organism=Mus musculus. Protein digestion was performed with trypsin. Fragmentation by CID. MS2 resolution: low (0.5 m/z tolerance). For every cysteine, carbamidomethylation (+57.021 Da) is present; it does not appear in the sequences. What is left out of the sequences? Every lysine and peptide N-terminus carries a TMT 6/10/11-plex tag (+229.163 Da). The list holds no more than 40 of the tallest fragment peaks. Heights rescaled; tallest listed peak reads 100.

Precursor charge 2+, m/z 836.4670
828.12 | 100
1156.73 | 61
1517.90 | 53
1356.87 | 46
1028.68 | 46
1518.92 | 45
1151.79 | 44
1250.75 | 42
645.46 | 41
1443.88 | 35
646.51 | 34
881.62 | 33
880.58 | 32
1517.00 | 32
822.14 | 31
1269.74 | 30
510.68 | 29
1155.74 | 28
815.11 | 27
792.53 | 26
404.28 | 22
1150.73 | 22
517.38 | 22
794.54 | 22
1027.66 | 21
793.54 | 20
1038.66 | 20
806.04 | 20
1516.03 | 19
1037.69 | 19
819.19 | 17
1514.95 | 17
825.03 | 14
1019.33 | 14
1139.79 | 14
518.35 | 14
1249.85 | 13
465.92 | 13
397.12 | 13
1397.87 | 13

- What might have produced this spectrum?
  1) SSIQFSSALVFTR, probability 0.99

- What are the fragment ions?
  793.54 is y7, 880.58 is y8, 1027.66 is y9, 1155.74 is y10, 404.28 is b2, 517.38 is b3, 645.46 is b4, 792.53 is b5, 1037.69 is b8, 1150.73 is b9, 1249.85 is b10

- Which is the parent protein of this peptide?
  Glycosylated lysosomal membrane protein (Glmp, Q9JHJ3), residues 113 to 125.

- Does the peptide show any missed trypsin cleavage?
  No missed sites.

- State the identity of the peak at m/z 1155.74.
  m/z 1155.74: y10, the last 10 residues (QFSSALVFTR), charge 1+.

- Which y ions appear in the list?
  y7, y8, y9 and y10.